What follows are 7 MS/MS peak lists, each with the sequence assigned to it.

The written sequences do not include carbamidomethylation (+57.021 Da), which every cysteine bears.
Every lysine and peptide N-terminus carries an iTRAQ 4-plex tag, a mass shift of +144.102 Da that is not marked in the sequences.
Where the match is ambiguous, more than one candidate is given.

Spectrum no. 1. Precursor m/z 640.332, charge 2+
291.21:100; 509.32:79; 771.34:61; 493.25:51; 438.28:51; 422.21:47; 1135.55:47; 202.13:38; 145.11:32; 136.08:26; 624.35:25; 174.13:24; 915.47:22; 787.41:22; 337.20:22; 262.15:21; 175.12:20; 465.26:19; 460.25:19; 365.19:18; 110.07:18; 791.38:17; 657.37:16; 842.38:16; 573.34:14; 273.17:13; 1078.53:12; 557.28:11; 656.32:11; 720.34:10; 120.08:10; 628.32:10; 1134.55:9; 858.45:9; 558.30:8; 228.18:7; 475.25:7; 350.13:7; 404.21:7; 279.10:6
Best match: GYGAYDAFK
Estimated confidence: 99%
Elemental formula: C55[13C]6H86N12[15N]2O16 | Residues the ladder does not order: none
Fragment annotation: 120.08 -> immonium F, 136.08 -> immonium Y, 145.11 -> tag ion, 174.13 -> a1, 202.13 -> b1, 279.10 -> internal-YD, 291.21 -> y1, 337.20 -> a2, 350.13 -> internal-AYD, 365.19 -> b2, 404.21 -> b3-H2O, 422.21 -> b3, 438.28 -> y2, 465.26 -> a4, 475.25 -> b4-H2O, 493.25 -> b4, 509.32 -> y3, 624.35 -> y4, 628.32 -> a5, 656.32 -> b5, 771.34 -> b6, 787.41 -> y5, 842.38 -> b7, 858.45 -> y6, 915.47 -> y7, 1078.53 -> y8

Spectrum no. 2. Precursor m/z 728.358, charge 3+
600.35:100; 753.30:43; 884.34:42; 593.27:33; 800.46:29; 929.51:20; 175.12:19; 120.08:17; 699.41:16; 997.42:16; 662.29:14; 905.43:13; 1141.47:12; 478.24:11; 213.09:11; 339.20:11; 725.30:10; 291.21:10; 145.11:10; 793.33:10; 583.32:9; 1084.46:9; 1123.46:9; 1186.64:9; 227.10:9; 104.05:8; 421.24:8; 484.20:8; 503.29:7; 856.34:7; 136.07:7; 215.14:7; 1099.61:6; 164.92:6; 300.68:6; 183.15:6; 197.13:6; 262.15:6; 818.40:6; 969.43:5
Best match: GFEDCMLSGLETVPLQSR
Estimated confidence: 99%
Elemental formula: C90[13C]3H151N24[15N]O31S2 | Residues the ladder does not order: G1-E3, L15-Q16
Fragment annotation: 104.05 -> immonium M, 120.08 -> immonium F, 145.11 -> tag ion, 175.12 -> y1, 197.13 -> internal-VP, 262.15 -> y2, 300.68 -> y5²⁺, 339.20 -> internal-PLQ, 478.24 -> b3, 503.29 -> y4, 583.32 -> y5-NH3, 593.27 -> b4, 600.35 -> y5, 699.41 -> y6, 725.30 -> a5, 753.30 -> b5, 800.46 -> y7, 856.34 -> a6, 884.34 -> b6, 929.51 -> y8, 969.43 -> a7, 997.42 -> b7, 1084.46 -> b8, 1099.61 -> y10, 1123.46 -> b9-H2O, 1141.47 -> b9, 1186.64 -> y11

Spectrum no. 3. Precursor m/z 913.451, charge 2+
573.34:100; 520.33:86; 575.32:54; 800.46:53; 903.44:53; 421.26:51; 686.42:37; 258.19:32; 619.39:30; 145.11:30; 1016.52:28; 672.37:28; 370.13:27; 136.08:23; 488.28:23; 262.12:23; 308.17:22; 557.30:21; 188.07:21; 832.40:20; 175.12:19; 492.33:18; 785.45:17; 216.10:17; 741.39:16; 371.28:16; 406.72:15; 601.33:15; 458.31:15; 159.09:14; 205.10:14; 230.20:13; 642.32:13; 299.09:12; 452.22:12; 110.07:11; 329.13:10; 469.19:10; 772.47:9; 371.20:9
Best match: LTESPCALVASQYGW
Estimated confidence: 99%
Elemental formula: C79[13C]3H124N19[15N]O25S | Residues the ladder does not order: T2-E3, V9-Y13
Fragment annotation: 136.08 -> immonium Y, 145.11 -> tag ion, 159.09 -> immonium W, 205.10 -> y1, 230.20 -> a1, 258.19 -> b1, 262.12 -> y2, 329.13 -> internal-PCA, 488.28 -> b3, 557.30 -> b4-H2O, 575.32 -> b4, 672.37 -> b5, 832.40 -> b6, 903.44 -> b7, 1016.52 -> b8

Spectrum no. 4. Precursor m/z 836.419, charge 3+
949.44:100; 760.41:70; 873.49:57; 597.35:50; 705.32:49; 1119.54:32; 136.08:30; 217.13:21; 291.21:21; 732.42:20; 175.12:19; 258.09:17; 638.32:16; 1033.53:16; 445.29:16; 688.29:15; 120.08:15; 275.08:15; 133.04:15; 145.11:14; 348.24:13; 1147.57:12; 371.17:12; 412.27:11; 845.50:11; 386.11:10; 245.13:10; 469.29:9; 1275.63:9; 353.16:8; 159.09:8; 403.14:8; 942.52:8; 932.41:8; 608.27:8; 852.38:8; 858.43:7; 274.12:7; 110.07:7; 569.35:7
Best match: PGLGQYLCNQLGLPFPCLCR
Estimated confidence: 99%
Elemental formula: C108[13C]3H175N30[15N]O29S3 | Residues the ladder does not order: P1-L3, G12-L13, C17-C19
Fragment annotation: 120.08 -> immonium F, 133.04 -> immonium C(cam), 136.08 -> immonium Y, 145.11 -> tag ion, 175.12 -> y1, 217.13 -> internal-PF-CO, 245.13 -> internal-PF, 258.09 -> internal-PC, 274.12 -> internal-LC, 275.08 -> internal-CN, 353.16 -> y5²⁺, 371.17 -> internal-PCL, 403.14 -> internal-CNQ, 412.27 -> b3, 469.29 -> b4, 569.35 -> a5, 597.35 -> b5, 608.27 -> y4, 688.29 -> y5-NH3, 705.32 -> y5, 732.42 -> a6, 760.41 -> b6, 845.50 -> a7, 852.38 -> y6, 873.49 -> b7, 932.41 -> y7-NH3, 949.44 -> y7, 1033.53 -> b8, 1119.54 -> y9, 1147.57 -> b9, 1275.63 -> b10

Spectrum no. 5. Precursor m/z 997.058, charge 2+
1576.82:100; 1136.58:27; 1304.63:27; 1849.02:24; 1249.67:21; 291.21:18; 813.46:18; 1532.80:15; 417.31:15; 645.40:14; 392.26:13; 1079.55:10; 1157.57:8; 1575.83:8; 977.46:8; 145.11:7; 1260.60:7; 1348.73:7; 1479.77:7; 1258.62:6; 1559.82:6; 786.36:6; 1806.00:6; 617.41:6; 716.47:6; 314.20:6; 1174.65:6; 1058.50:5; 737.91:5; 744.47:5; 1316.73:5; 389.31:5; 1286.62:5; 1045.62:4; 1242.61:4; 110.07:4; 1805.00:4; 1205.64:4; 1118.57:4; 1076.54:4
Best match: KPMVLGHEAAGTVTK plus a sodium ion in place of a proton (+21.982 Da), site not determined
Estimated confidence: 90%
Fragment annotation: 110.07 -> immonium H, 145.11 -> tag ion, 291.21 -> y1, 389.31 -> a1, 392.26 -> y2, 417.31 -> b1, 617.41 -> a3, 645.40 -> b3, 716.47 -> a4, 744.47 -> b4, 1079.55 -> y9, 1118.57 -> y10-H2O, 1136.58 -> y10, 1249.67 -> y11, 1348.73 -> y12, 1479.77 -> y13, 1576.82 -> y14

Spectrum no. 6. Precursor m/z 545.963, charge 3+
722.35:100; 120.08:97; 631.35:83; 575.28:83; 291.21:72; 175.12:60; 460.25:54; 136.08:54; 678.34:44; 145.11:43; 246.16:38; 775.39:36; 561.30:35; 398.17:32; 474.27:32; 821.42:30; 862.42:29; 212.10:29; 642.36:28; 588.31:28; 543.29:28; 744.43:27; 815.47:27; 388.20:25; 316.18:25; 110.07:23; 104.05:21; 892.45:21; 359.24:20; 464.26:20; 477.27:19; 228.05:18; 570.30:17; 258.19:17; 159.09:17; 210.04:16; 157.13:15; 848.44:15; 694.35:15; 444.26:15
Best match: LSESVLSPPCFVR via the M+1 peak
Estimated confidence: 99%
Elemental formula: C70[13C]3H119N18[15N]O21S | Residues the ladder does not order: S2-E3, V5-L6, P9-V12
Fragment annotation: 120.08 -> immonium F, 145.11 -> tag ion, 175.12 -> y1, 258.19 -> b1, 388.20 -> y6²⁺, 474.27 -> b3, 543.29 -> b4-H2O, 561.30 -> b4, 642.36 -> b5-H2O, 678.34 -> y5, 775.39 -> y6, 862.42 -> y7

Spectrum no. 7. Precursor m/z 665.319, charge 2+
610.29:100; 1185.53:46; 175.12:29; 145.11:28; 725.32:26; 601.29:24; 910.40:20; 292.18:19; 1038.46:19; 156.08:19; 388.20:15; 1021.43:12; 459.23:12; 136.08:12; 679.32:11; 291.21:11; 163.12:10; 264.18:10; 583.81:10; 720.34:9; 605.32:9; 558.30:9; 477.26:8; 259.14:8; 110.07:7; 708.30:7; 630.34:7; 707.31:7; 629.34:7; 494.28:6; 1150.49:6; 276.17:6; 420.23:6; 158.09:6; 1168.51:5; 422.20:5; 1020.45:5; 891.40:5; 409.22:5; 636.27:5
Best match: FQGQN(+0.98)GNYTR
Estimated confidence: 99%
Elemental formula: C54[13C]3H84N17[15N]O19 | Residues the ladder does not order: G6-N7
Fragment annotation: 136.08 -> immonium Y, 145.11 -> tag ion, 158.09 -> y1-NH3, 175.12 -> y1, 259.14 -> y2-NH3, 264.18 -> a1, 276.17 -> y2, 292.18 -> b1, 420.23 -> b2, 422.20 -> y3-NH3, 477.26 -> b3, 605.32 -> b4, 610.29 -> y5, 707.31 -> y6-H2O, 708.30 -> y6-NH3, 720.34 -> b5, 725.32 -> y6, 891.40 -> b7, 910.40 -> y8, 1020.45 -> y9-H2O, 1021.43 -> y9-NH3, 1038.46 -> y9

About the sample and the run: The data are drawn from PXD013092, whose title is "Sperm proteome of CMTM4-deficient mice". Organism(s): Mus musculus. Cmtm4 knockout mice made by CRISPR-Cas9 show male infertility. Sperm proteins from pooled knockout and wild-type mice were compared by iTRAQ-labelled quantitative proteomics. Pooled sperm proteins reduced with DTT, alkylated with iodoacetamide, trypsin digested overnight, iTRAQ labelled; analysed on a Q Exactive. Recorded for this sample: material: sperm; itraq mix: Cmtm4 knockout and wild type. The proteins were cleaved with trypsin. Acquisition instrument: Q Exactive.